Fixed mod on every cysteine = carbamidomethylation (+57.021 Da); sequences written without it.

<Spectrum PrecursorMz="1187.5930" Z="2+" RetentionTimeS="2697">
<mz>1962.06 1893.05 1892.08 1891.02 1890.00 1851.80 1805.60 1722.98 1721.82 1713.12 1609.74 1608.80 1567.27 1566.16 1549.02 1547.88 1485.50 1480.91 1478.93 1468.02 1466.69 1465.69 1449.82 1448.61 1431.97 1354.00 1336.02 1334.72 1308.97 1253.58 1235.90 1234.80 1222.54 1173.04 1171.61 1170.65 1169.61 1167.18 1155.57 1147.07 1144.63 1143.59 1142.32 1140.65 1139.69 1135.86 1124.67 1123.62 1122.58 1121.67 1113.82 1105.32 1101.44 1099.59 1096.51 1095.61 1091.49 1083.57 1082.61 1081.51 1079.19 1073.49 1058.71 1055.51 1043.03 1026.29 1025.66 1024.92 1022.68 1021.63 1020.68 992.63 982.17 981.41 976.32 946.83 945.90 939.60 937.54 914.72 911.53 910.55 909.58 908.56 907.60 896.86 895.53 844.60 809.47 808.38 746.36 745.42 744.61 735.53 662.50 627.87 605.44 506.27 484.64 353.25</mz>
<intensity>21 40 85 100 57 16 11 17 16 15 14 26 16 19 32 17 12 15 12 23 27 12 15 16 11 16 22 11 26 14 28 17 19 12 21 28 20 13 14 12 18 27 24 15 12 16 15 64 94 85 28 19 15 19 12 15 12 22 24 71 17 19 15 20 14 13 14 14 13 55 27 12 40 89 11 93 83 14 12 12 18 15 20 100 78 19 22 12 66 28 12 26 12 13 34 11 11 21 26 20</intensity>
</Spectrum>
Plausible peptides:
1. VIISAPANEEDITIVM(+15.99)GVN(+0.98)EDK	0.95
Chemical formula: C101H168N24O39S; Error: +3.9 ppm; Explained intensity: 42%; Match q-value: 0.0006; Protein match: Glyceraldehyde-3-phosphate dehydrogenase 1 (gapA, P09124); Position in protein: 117-138; Taxon: Bacillus subtilis; Observed mass: 2373.171 Da; Stretches of unproven order: V1-I2, I3-S4, P6-N8, E10-D11, N19-K22
Assignments: {"y4": 506.27, "y5": 605.44, "y6": 662.50, "y7": 809.47, "y8": 908.56, "y9": 1021.63, "y10": 1122.58, "y14": 1608.80, "y17": 1891.02, "y17++": 945.90, "y18": 1962.06, "y18++": 981.41, "y20++": 1081.51, "b9": 895.53, "b11": 1139.69, "b16": 1713.12, "b11-H2O": 1121.67, "b12-H2O": 1234.80, "b15-H2O": 1547.88, "y8 M+1": 909.58, "y9 M+1": 1022.68, "y10 M+1": 1123.62, "y14 M+1": 1609.74, "y17 M+1": 1892.08}

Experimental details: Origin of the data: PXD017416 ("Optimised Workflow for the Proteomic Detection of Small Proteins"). Species sampled: Bacillus subtilis subsp. subtilis str. 168. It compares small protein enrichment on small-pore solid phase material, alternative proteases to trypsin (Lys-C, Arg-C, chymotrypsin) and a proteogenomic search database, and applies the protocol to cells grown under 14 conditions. Sample details: strain: 168 trp+; material: cells (intracellular proteins); extract: Lys-C digest; method: LTQ Orbitrap Elite, CID. Protein cleavage by trypsin. Which fragmentation method? CID. Fragment masses are of low resolution, good to about 0.5 m/z.